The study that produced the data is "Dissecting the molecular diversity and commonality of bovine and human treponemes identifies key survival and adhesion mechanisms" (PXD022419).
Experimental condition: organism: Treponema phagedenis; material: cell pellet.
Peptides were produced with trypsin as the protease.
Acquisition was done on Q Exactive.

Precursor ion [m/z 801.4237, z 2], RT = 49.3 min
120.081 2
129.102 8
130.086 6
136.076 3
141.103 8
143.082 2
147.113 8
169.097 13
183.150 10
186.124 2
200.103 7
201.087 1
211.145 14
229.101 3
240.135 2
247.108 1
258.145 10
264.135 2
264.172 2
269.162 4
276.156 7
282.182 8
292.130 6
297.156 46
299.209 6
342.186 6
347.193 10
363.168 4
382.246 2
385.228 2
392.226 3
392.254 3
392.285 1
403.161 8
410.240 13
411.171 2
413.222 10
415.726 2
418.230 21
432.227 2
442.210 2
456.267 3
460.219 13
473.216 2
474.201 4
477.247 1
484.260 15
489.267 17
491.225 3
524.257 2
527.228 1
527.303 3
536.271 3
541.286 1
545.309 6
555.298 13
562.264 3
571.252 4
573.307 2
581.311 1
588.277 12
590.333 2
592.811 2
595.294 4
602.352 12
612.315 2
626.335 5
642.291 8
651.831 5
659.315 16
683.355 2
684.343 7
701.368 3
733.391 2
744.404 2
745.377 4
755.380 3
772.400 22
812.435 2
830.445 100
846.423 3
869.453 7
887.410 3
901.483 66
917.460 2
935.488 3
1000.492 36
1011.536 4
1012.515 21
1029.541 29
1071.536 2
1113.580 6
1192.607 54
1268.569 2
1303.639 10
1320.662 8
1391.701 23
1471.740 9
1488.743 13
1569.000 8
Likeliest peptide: IPAQYQAPMLAAAEK
ID confidence: 0.99
Modifications: none; Elemental formula: C72H116N18O21S; Monoisotopic mass: 1600.8283 Da; Share of listed intensity explained: 87%; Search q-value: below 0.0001; Observed mass: 1600.833 Da
Marked peaks:
ion	m/z
y1-H2O	129.102
y1-NH3	130.086
Imm-Y	136.076
internal PA-CO	141.103
internal AA	143.082
y1	147.113
internal PA	169.097
a2	183.150
internal AQ	200.103
internal AE	201.087
b2	211.145
internal PM	229.101
y2-H2O	258.145
internal QY-CO	264.135
b3-H2O	264.172
y2	276.156
b3	282.182
internal QY	292.130
internal PAQ	297.156
internal PML	342.186
y3	347.193
internal AQY	363.168
a4	382.246
b4-H2O	392.226
b4	410.240
internal APML	413.222
y8++	415.726
y4	418.230
internal PAQY	460.219
internal PMLAA	484.260
y5	489.267
internal AQYQ	491.225
a5	545.309
b5-H2O	555.298
b5	573.307
internal PAQYQ	588.277
y6	602.352
y12-H2O++	651.831
internal PAQYQA	659.315
b6-H2O	683.355
b6-NH3	684.343
b6	701.368
y7	733.391
a7	744.404
b7-NH3	755.380
b7	772.400
y8-H2O	812.435
y8	830.445
b8	869.453
y9	901.483
b9	1000.492
y10-H2O	1011.536
y10-NH3	1012.515
y10	1029.541
b10	1113.580
y11	1192.607
y12-NH3	1303.639
y12	1320.662
y13	1391.701
y14-NH3	1471.740
y14	1488.743